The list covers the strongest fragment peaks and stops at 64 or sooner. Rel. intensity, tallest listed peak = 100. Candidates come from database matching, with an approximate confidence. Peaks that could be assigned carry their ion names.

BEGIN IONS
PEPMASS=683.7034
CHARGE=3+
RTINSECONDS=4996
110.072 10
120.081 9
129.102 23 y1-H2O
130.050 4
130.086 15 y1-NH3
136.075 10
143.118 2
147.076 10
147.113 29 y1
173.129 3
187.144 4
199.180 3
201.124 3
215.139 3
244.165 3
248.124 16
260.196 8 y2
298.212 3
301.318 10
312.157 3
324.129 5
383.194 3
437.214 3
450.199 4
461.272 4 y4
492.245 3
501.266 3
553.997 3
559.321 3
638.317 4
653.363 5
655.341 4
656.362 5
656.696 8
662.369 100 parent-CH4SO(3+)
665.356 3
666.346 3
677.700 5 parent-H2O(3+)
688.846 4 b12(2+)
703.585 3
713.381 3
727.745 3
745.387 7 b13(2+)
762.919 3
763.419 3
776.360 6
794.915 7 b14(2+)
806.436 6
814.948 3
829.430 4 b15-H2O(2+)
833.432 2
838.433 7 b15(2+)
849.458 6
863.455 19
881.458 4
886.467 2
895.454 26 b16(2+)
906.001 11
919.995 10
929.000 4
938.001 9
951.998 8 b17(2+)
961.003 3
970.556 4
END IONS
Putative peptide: GMADRIISM(ox)RTQLVSNLK [50%] or GM(ox)ADRIISMRTQLVSNLK [40%]
Protein match: Aspartate aminotransferase, mitochondrial (Got2, P05202); Residues: 346-363; Protein's organism: Mus musculus

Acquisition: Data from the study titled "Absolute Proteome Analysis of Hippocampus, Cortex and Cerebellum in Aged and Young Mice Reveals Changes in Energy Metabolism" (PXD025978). Sample origin: Mus musculus. Sample conditions: strain: C57BL/10J; extract: SDS lysate, MED FASP LysC and trypsin digest. The digestion used trypsin. MS instrument: Q Exactive HF | fragmentation: HCD.